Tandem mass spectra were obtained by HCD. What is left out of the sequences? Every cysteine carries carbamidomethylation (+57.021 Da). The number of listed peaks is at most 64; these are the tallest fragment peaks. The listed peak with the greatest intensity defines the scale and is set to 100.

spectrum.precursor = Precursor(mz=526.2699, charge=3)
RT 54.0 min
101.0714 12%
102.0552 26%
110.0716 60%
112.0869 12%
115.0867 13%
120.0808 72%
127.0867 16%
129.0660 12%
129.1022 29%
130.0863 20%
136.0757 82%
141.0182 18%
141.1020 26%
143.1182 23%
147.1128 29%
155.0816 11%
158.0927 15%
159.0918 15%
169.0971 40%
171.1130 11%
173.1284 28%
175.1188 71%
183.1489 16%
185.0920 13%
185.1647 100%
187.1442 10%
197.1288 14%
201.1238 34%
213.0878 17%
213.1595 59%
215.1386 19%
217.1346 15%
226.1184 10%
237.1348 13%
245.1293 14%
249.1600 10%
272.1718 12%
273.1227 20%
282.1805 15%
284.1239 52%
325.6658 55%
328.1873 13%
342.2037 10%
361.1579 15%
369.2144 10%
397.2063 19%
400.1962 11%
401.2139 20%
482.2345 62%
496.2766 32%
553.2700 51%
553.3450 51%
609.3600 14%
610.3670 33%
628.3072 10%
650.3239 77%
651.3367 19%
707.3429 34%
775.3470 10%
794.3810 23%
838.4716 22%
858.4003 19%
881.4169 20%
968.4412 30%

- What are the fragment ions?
  175.1188 y1 +R, 482.2345 y4 +GSY, 553.2700 y5 +A, 650.3239 y6 +P, 325.6658 y6 2+, 707.3429 y7 +G, 794.3810 y8 +S, 881.4169 y9 +S, 968.4412 y10 +S, 213.1595 b2 +IV, 328.1873 b3 +D, 496.2766 b5 +PA, 609.3600 b6 +I, 158.0927 y1-NH3, 185.1647 a2, 101.0714 internal AG-CO, 127.0867 internal GP-CO, 129.0660 internal AG, 141.1020 internal PA-CO, 155.0816 internal GP, 169.0971 internal PA, 173.1284 internal IS-CO, 185.0920 internal DP-CO, 201.1238 internal IS, 213.0878 internal DP, 226.1184 internal GPA, 282.1805 internal PAI, 284.1239 internal DPA, 369.2144 internal PAIS, 397.2063 internal DPAI, 112.0869 imm. R-NH3, 136.0757 imm. Y

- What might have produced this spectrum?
  IVDPAISSSGPAGSYR (99%)

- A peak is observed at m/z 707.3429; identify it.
  m/z 707.3429 is labelled y7, which refers to the last 7 residues (GPAGSYR), charge 1+.

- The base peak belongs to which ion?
  m/z 185.1647 is due to a2, that is, the first 2 residues (IV), charge 1+, minus CO.